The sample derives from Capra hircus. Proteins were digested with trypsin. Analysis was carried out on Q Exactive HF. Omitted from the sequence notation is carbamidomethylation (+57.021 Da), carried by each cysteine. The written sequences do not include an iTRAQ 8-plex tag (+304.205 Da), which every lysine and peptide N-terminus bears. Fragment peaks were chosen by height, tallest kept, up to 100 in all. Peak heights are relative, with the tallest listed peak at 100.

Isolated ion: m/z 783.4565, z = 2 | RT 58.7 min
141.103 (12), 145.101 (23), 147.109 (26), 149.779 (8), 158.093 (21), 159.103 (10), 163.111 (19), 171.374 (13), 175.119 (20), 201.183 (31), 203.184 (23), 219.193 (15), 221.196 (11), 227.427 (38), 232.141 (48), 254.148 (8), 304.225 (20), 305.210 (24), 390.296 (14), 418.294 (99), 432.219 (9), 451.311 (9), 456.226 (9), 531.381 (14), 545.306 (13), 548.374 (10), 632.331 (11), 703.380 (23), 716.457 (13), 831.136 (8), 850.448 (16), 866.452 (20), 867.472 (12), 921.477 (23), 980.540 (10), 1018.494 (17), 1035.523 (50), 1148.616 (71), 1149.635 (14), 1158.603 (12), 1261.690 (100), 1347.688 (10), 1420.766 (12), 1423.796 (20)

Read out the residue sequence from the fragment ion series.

Given a precursor m/z of 783.4565 and a charge of 2+, the neutral mass equals 1564.898 Da.

Take water plus a proton (19.018) as the start and read the y series from the C-terminus:
y1 175.119: +156.101 = R
y2 232.141: +57.022 = G
y4 432.219: +200.078 = a gap that could be A + E
y5 545.306: +113.087 = L/I
y6 632.331: +87.025 = S
y7 703.380: +71.049 = A
y8 850.448: +147.068 = F
y9 921.477: +71.029 = A
y10 1035.523: +114.046 = N
y11 1148.616: +113.093 = L/I
From the last y ion to the whole peptide (MH+): 417.29 = L/I with the terminal +304.21

b ladder from the N-terminus, baseline proton = 1.007:
b1 418.294: +417.287 = L/I with the terminal +304.21
b2 531.381: +113.087 = L/I
b4 716.457: +185.076 = a gap that could be A + N, or G + Q

Partial sequence: LLNAFASL[200.078]GR. Read L as L or I.

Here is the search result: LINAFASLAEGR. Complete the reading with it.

200.078: AE, 200.080 by calculation
Whole peptide: calculated 1564.888 Da, measured 1564.898.

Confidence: probable, 90%
Ions assigned: 158.093 [y1-NH3], 175.119 [y1], 232.141 [y2], 390.296 [a1], 418.294 [b1], 432.219 [y4], 531.381 [b2], 545.306 [y5], 632.331 [y6], 703.380 [y7], 716.457 [b4], 850.448 [y8], 921.477 [y9], 1018.494 [y10-NH3], 1035.523 [y10], 1148.616 [y11]